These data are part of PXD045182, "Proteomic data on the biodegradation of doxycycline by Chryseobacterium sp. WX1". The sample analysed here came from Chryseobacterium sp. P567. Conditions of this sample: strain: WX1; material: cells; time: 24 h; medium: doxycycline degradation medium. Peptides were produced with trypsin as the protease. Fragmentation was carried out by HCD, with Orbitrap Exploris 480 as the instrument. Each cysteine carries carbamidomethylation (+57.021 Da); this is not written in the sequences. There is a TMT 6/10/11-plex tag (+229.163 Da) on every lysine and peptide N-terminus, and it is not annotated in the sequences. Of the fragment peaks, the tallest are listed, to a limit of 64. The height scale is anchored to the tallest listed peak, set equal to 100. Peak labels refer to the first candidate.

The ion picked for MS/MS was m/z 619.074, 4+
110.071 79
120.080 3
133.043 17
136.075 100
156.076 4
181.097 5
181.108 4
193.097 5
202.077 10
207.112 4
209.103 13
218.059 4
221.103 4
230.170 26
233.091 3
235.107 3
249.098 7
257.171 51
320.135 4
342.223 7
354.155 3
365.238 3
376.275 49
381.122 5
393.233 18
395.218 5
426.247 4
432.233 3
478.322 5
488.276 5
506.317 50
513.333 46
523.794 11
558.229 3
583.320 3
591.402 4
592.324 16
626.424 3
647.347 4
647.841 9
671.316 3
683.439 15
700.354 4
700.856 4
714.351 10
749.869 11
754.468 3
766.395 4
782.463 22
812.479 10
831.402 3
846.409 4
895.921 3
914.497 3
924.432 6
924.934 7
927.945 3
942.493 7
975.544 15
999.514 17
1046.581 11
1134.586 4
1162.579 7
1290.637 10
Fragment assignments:
* 376.28 = y1
* 513.33 = y2
* 257.17 = y2++
* 626.42 = y3
* 683.44 = y4
* 342.22 = y4++
* 812.48 = y5
* 975.54 = y6
* 488.28 = y6++
* 1046.58 = y7
* 523.79 = y7++
* 592.32 = y8++
* 395.22 = y8+++
* 766.40 = y11++
* 846.41 = y12++
* 927.95 = y13++
* 393.23 = b1
* 506.32 = b2
* 782.46 = b4
* 942.49 = b5
* 999.51 = b6
* 1162.58 = b7
* 1290.64 = b8
* 714.35 = b9++
* 749.87 = b10++
* 831.40 = b11++
* 895.92 = b12++
* 924.43 = b13++
* 583.32 = y8-H2O++
* 647.35 = y9-H2O++
* 647.84 = y9-NH3++
* 365.24 = a1
* 478.32 = a2
* 591.40 = a3
* 754.47 = a4
* 914.50 = a5
* 1134.59 = a7
* 181.11 = int(HA-CO)
* 207.11 = int(AY-CO)
* 209.10 = int(HA)
* 218.06 = int(CG)
* 235.11 = int(AY)
* 381.12 = int(YCG)
* 110.07 = immonium H
* 133.04 = immonium C(cam)
* 136.08 = immonium Y
* 230.17 = intact tag
* 924.93 = b13++ 13C
Suggested sequence: YLIYCGYQHAYEGIHK (99%)
Modified residues: only the fixed ones
Formula: C110[13C]8H171N25[15N]2O29S
Calculated monoisotopic mass: 2472.2666 Da
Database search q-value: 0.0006
From protein: Uncharacterized protein (EU348_05670, A0A411DK11)
Precursor neutral mass: 2472.267 Da
Order taken from the database: none